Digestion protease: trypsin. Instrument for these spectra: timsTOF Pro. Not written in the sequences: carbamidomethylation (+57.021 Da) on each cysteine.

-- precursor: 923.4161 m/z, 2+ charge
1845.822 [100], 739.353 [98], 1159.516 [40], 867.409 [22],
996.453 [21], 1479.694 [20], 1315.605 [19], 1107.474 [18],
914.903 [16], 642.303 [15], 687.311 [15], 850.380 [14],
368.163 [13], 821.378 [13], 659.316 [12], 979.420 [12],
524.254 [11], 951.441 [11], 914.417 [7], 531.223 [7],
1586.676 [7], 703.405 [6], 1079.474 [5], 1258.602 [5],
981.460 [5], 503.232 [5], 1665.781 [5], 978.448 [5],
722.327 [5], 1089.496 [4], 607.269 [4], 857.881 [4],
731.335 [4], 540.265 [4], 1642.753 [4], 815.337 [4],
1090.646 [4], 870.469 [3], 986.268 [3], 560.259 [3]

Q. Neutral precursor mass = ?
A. A neutral mass of 1844.818 Da follows from (m/z − 1.00728) × 2.

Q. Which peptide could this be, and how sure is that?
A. FGYYGVYEQPPHFQN
Estimated probability: 0.99

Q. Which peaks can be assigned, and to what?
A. precursor (1845.822) | y6 (739.353) | y9 (1159.516) | y7 (867.409) | y8 (996.453) | y11 (1315.605) | b9 (1107.474) | precursor-NH3^2+ (914.903) | y5 (642.303) | b6 (687.311) | b7 (850.380) | b3 (368.163) | y13^2+ (821.378) | a6 (659.316) | b8 (979.420) | precursor-H2O^2+ (914.417) | b4 (531.223) | y10 (1258.602) | a4 (503.232) | y8-H2O (978.448) | y6-NH3 (722.327) | y12-NH3^2+ (731.335)

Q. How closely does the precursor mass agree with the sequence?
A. Taking 923.4152 as the calculated m/z, the error equals +1.0 ppm.

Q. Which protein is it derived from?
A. EF-hand domain-containing protein (AM587_10015771, A0A0W8DWC5), residues 563 to 577 (shared; other genes: 3).